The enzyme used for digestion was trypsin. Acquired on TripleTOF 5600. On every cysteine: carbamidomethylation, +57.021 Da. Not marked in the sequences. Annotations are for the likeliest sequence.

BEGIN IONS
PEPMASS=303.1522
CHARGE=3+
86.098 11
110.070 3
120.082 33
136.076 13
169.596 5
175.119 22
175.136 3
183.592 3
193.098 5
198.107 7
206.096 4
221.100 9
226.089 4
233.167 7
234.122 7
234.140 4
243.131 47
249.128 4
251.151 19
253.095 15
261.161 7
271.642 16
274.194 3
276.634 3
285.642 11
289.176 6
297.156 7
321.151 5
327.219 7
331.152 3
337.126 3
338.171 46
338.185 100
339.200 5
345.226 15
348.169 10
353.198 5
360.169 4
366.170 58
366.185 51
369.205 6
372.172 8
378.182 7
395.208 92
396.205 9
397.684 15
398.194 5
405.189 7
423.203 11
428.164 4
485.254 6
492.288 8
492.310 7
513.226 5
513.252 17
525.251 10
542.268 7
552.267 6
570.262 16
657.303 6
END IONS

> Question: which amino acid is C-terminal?
R, arginine.

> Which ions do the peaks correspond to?
175.119 [y1], 338.185 [y2], 169.596 [y2 2+], 395.208 [y3], 198.107 [y3 2+], 542.268 [y4], 271.642 [y4 2+], 657.303 [y5], 397.684 [y6 2+], 251.151 [b2], 366.185 [b3], 183.592 [b3 2+], 513.252 [b4], 570.262 [b5], 285.642 [b5 2+], 321.151 [y2-NH3], 378.182 [y3-NH3], 525.251 [y4-NH3], 348.169 [b3-H2O], 552.267 [b5-H2O], 276.634 [b5-H2O 2+], 485.254 [a4], 297.156 [p-H2O 3+], 253.095 [int. HD], 86.098 [imm(L/I)], 110.070 [imm(H)], 120.082 [imm(F)], 136.076 [imm(Y)]

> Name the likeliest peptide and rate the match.
LHDFGYR - 99%